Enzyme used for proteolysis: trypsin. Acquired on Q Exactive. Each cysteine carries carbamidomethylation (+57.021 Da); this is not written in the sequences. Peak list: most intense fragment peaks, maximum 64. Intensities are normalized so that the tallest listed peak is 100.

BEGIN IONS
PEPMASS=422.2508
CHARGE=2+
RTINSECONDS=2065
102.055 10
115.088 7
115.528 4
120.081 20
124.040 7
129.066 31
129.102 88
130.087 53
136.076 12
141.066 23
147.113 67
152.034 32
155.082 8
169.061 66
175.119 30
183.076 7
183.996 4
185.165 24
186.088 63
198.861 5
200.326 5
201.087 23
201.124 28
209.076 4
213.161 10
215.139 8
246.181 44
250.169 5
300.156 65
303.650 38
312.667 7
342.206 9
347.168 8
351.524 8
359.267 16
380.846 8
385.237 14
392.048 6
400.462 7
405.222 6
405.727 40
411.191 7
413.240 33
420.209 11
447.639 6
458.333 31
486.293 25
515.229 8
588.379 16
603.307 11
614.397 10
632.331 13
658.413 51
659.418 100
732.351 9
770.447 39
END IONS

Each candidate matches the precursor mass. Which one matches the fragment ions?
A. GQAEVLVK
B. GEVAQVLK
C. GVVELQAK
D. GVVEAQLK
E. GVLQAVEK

Candidate A, GQAEVLVK. Matching the b and y ions to the spectrum gives 6 for A, 2 for B, 1 for C, 1 for D and 1 for E.

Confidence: near certain
Peak assignments: {"y1 +K": 147.113, "y2 +V": 246.181, "y3 +L": 359.267, "y4 +V": 458.333, "y6 +AE": 658.413, "b2 +GQ": 186.088, "y1-H2O": 129.102, "y1-NH3": 130.087, "b2-NH3": 169.061, "int AEV": 300.156, "int AEVL": 413.240, "immonium E": 102.055}